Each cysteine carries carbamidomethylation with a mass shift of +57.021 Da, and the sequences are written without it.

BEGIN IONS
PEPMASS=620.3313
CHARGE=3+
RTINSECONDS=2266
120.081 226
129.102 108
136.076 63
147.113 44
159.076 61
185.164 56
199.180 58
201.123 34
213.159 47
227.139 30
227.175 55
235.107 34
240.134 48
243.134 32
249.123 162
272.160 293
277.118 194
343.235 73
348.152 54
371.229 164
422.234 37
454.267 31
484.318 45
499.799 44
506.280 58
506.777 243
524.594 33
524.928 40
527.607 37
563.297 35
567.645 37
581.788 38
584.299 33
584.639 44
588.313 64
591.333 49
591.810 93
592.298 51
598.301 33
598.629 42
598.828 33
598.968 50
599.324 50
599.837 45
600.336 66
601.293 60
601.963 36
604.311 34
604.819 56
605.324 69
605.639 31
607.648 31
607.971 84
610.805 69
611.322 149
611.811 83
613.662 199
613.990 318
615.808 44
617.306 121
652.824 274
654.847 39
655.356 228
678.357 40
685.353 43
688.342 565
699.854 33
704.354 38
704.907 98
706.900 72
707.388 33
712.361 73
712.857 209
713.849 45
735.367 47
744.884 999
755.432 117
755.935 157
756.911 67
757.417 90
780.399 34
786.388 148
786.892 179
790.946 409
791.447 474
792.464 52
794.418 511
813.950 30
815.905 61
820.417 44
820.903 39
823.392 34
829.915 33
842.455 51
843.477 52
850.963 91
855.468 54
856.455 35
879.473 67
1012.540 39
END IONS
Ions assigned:
mz,ion
129.102,y1-18
147.113,y1
159.076,b2
272.160,b3
343.235,a4
371.229,b4
567.645,y16^3+
581.788,y10^2+
617.306,y11^2+
652.824,y12^2+
688.342,y13^2+
744.884,y14^2+
794.418,y15^2+
842.455,y16-17^2+
850.963,y16^2+
879.473,y17^2+
Proposed peptides:
1. TGLVLAAAVESERSAEQK | near certain
Modified residues: none | Share of listed intensity explained: 34% | Bond coverage: 9 of 17 | Precursor neutral mass: 1857.972 Da | Residues whose order the peaks leave open: V9-Q17

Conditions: Recorded for this sample: run type: standard. Fragment ions were generated by HCD. The peptides are synthetic standards.